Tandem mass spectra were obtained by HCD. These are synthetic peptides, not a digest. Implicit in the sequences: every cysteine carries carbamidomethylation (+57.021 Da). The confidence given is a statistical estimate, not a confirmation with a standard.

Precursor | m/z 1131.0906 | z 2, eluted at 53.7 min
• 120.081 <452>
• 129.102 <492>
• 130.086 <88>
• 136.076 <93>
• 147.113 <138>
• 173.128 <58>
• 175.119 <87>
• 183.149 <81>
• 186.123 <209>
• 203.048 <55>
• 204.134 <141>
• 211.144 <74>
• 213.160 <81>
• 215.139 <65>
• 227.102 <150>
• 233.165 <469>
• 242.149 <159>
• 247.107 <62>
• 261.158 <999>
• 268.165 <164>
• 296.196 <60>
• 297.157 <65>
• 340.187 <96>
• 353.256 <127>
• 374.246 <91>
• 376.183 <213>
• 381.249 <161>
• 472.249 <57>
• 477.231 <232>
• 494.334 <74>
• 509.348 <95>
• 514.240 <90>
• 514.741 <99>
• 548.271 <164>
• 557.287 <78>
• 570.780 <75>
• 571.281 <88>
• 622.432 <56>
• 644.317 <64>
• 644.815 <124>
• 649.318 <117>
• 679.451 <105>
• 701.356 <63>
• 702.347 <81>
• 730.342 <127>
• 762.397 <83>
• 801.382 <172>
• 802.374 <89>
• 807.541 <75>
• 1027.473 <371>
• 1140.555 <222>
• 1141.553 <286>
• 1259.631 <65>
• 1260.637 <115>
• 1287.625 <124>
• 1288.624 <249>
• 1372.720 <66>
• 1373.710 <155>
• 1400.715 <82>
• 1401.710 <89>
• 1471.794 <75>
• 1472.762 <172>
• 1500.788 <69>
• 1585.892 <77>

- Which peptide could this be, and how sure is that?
  SLDREEAPEIFLVLTATDGGK
Assignment confidence: confident

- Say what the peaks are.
  imm. F at 120.081, y1-H2O+ at 129.102, y1-NH3+ at 130.086, y1+ at 147.113, a2+ at 173.128, y2-H2O+ at 186.123, y2+ at 204.134, int. LV at 213.160, int. LT at 215.139, int. PE at 227.102, y3+ at 261.158, int. PEI at 340.187, int. IFL at 374.246, y4+ at 376.183, b4+ at 472.249, y5+ at 477.231, y6+ at 548.271, b10++ at 570.780, b10++ isotope at 571.281, b11++ at 644.317, y7+ at 649.318, a6+ at 702.347, b6+ at 730.342, y8+ at 762.397, b7+ at 801.382, b9+ at 1027.473, b10+ at 1140.555, b10+ isotope at 1141.553, a11+ at 1259.631, b11+ at 1287.625, a12+ at 1372.720, b12+ at 1400.715, b12+ isotope at 1401.710

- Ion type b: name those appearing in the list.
  b4, b6, b7, b9, b10, b11 and b12.

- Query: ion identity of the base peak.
  The ion y3+ gives the peak at m/z 261.158; it corresponds to the last 3 residues (GGK), charge 1+.

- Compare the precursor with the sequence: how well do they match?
  The theoretical m/z is 1131.0866, which gives an error of +3.5 ppm.